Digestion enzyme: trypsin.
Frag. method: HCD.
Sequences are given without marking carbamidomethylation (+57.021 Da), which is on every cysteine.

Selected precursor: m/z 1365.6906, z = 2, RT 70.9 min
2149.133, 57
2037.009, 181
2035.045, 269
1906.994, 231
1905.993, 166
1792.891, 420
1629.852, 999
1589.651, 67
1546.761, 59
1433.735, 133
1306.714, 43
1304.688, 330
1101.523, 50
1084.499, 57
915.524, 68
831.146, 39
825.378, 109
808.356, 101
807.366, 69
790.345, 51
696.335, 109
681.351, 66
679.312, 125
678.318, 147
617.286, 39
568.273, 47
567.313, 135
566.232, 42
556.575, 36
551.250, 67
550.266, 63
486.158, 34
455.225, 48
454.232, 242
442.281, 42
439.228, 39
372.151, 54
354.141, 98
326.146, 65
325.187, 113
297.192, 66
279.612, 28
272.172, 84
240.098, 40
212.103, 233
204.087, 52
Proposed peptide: EQNPNIEIYPVEPYESSVLSGLPR, very likely
Modified residues: none; Chemical formula: C122H188N30O41; Calculated monoisotopic mass: 2729.3548 Da; Precursor mass error: +4.3 ppm; Explained intensity: 81%; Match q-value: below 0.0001; Observed mass: 2729.367 Da; Order not fixed by the main ion series: E1-N3, P4-I6, P10-V11, P13-E15, S16-S20, G21-L22, P23-R24
Matched peaks:
2149.133, 57 (none)
2037.009, 181 (none)
2035.045, 269 (y(18)+)
1906.994, 231 (y(17)+ isotope)
1905.993, 166 (y(17)+)
1792.891, 420 (y(16)+)
1629.852, 999 (y(15)+)
1589.651, 67 (none)
1546.761, 59 (none)
1433.735, 133 (y(13)+)
1306.714, 43 (none)
1304.688, 330 (y(12)+)
1101.523, 50 (b(9)+)
1084.499, 57 (b(9)-NH3+)
915.524, 68 (y(9)+)
831.146, 39 (none)
825.378, 109 (b(7)+)
808.356, 101 (b(7)-NH3+)
807.366, 69 (b(7)-H2O+)
790.345, 51 (none)
696.335, 109 (b(6)+)
681.351, 66 (none)
679.312, 125 (b(6)-NH3+)
678.318, 147 (b(6)-H2O+)
617.286, 39 (none)
568.273, 47 (none)
567.313, 135 (int PNIEI)
566.232, 42 (none)
556.575, 36 (none)
551.250, 67 (none)
550.266, 63 (none)
486.158, 34 (none)
455.225, 48 (none)
454.232, 242 (int PNIE)
442.281, 42 (y(4)+)
439.228, 39 (int NPNI)
372.151, 54 (b(3)+)
354.141, 98 (b(3)-H2O+)
326.146, 65 (int NPN)
325.187, 113 (int PNI)
297.192, 66 (none)
279.612, 28 (none)
272.172, 84 (y(2)+)
240.098, 40 (b(2)-H2O+)
212.103, 233 (int NP)
204.087, 52 (none)